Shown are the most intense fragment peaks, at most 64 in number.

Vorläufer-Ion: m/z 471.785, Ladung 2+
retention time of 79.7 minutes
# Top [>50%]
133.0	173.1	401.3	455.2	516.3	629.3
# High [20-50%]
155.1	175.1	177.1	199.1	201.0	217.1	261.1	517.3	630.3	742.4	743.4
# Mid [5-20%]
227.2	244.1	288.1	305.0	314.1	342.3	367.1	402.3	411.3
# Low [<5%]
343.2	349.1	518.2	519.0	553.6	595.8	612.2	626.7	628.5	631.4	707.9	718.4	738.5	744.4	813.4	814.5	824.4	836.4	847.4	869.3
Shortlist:
1. EALLDLLR	strong, 95%
Modified residues: none
Elemental formula: C42H75N11O13
Calculated monoisotopic mass: 941.5546 Da
Share of listed intensity explained: 48%
Precursor neutral mass: 941.555 Da
Residues whose order the peaks leave open: none
Ion assignments:
a2+: 173.1
y1+: 175.1
b2+: 201.0
y2+: 288.1
b3+: 314.1
y3+: 401.3
y3+ isotope: 402.3
y4+: 516.3
y5-NH3+: 612.2
y5+: 629.3
y5+ isotope: 630.3
y6+: 742.4
y7+: 813.4

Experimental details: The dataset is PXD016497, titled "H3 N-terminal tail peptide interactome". In terms of species, the sample is from Xenopus laevis. Recorded for this sample: material: egg extract; extract: biotinylated H3.3 N-terminal tail peptide pull-down, streptavidin beads. Enzyme used for proteolysis: trypsin. Fragmentation: HCD; instrument: Orbitrap Fusion. Fragment m/z values are accurate only to about 0.5.